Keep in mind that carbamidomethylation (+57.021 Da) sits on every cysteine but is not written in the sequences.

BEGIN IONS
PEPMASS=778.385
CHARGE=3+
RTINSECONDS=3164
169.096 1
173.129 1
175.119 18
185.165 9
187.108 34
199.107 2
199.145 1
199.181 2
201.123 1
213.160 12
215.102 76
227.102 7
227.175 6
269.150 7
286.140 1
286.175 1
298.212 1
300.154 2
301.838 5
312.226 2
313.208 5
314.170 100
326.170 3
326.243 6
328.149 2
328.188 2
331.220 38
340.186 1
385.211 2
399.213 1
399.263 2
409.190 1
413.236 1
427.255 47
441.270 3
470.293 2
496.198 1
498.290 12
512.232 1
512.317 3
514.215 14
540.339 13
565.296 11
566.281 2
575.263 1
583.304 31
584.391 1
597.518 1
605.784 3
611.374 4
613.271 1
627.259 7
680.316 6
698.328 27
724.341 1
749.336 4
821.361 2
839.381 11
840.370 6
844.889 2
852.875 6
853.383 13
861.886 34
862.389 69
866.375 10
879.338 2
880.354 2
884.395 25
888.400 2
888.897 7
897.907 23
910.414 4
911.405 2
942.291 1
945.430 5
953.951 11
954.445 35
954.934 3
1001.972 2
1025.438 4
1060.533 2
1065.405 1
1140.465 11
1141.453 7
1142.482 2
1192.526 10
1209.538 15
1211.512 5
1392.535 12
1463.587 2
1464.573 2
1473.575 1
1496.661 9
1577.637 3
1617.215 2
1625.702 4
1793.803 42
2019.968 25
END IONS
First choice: DVVILAPETGEPLDADDHDRR (confidence 99%)
Monoisotopic mass: 2332.1295 Da; Bonds covered: 12 of 20; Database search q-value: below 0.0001; Source protein: Xylosidase/arabinosidase (SMACR_06817, A0A8S8ZLJ4); Position in protein: 206-226; Precursor neutral mass: 2332.133 Da
Fragment ions: 314.17 [b(3)], 215.10 [b(2)], 862.39 [y(15) 2+ M+1], 427.26 [b(4)], 1793.80 [y(16)], 331.22 [y(2)], 187.11 [a(2)], 861.89 [y(15) 2+], 583.30 [y(4)], 698.33 [y(5)], 884.40 [y(7)], 2019.97 [y(18)], 175.12 [y(1)], 514.22 [internal PETGE], 540.34 [b(5)], 853.38 [y(15)-H2O 2+ M+1], 213.16 [internal VI], 565.30 [y(4)-H2O], 953.95 [y(17) 2+], 1192.53 [y(10)-NH3], 185.17 [internal VI-CO], 1496.66 [y(13)], 627.26 [internal PLDADD], 888.90 [y(16)-NH3 2+], 227.10 [internal PE], 852.88 [y(15)-H2O 2+], 326.24 [internal VIL], 680.32 [y(5)-H2O], 227.18 [internal IL], 313.21 [y(2)-H2O], 945.43 [y(17)-NH3 2+], 611.37 [b(6)], 1625.70 [y(14)], 326.17 [internal PLD], 199.11 [internal PE-CO], 566.28 [y(4)-NH3], 328.15 [internal PET], 199.18 [internal IL-CO], 300.15 [internal LDA], 888.40 [y(16)-H2O 2+], 312.23 [internal VVI], 1001.97 [b(19) 2+], 512.23 [internal PLDAD], 409.19 [internal HDR], 298.21 [internal ILA], 286.18 [a(3)], 199.15 [internal VV], 169.10 [internal AP], 340.19 [internal EPL]

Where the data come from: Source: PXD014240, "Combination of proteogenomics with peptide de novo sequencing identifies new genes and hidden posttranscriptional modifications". Species sampled: Sordaria macrospora. The sample: strain: R19027 (wild type); genotype: wild type; genome: PRJNA391581; material: mycelium; time: 7 days; medium: BMM liquid medium; method: trypsin digestion, pH 8. Proteolysis was carried out with trypsin.